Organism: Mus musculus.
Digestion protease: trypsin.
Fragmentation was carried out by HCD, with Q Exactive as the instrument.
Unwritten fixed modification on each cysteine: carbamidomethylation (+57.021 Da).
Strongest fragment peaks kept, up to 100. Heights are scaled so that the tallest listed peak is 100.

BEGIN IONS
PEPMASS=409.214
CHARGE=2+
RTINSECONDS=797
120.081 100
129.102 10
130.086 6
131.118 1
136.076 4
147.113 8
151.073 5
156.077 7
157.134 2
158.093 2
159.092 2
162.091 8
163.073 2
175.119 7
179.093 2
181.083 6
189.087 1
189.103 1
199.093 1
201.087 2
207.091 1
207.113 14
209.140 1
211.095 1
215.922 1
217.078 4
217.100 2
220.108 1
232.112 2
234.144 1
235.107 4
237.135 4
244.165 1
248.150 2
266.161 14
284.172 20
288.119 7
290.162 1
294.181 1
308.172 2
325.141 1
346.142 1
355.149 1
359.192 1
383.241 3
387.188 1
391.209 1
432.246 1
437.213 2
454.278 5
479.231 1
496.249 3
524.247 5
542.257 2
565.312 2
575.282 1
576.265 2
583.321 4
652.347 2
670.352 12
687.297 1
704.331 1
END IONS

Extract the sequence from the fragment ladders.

From precursor m/z 409.214 and charge 2+, the neutral mass comes to 816.413 Da.

Take water plus a proton (19.018) as the start and read the y series from the C-terminus:
y1 147.113: +128.095 = K
y2 284.172: +137.059 = H
y3 383.241: +99.069 = V
y4 454.278: +71.037 = A
y5 583.321: +129.043 = E
y6 670.352: +87.031 = S
Gap from the last y ion to MH+: 147.07 = F

The peptide FSEAVHK is the match, with a theoretical mass of 816.413 Da.

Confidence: confident, 99%
What each peak is: 147.11 = y1 | 284.17 = y2 | 383.24 = y3 | 454.28 = y4 | 583.32 = y5 | 670.35 = y6 | 235.11 = b2 | 129.10 = y1-H2O | 130.09 = y1-NH3 | 266.16 = y2-H2O | 565.31 = y5-H2O | 652.35 = y6-H2O | 217.10 = b2-H2O | 346.14 = b3-H2O | 207.11 = a2 | 201.09 = int. EA | 209.14 = int. VH-CO | 237.14 = int. VH | 288.12 = int. SEA | 308.17 = int. AVH | 387.19 = int. SEAV | 437.21 = int. EAVH | 120.08 = immonium F